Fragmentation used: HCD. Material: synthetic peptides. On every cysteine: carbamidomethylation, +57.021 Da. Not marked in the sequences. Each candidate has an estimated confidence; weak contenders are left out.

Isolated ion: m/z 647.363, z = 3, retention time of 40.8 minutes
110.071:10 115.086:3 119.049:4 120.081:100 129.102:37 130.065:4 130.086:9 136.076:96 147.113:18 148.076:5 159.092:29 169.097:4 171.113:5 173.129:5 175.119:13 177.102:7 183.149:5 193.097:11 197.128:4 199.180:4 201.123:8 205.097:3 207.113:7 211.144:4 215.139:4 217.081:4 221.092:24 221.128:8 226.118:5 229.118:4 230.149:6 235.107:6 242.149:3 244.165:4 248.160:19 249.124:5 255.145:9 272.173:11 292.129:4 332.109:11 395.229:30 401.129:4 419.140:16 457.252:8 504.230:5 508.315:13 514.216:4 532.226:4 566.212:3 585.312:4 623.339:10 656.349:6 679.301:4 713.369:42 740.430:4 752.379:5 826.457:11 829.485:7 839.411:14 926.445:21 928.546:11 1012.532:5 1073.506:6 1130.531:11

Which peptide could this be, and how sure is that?
#1 KTQVSLTAVWIGAQGQPR | 0.99

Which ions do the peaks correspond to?
713.369 y(7); 159.092 W immonium; 175.119 y(1); 272.173 y(2); 928.546 b(9); 826.457 y(8); 255.145 y(2)-NH3; 457.252 y(4); 829.485 b(8); 656.349 y(6); 230.149 b(2); 1012.532 y(9); 585.312 y(5); 740.430 b(7)-H2O; 242.149 int IGA

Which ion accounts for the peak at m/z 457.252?
m/z 457.252 represents y(4), namely the last 4 residues (GQPR), charge 1+.

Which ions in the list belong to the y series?
y1, y2, y4, y5, y6, y7, y8 and y9.

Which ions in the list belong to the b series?
b2, b8 and b9.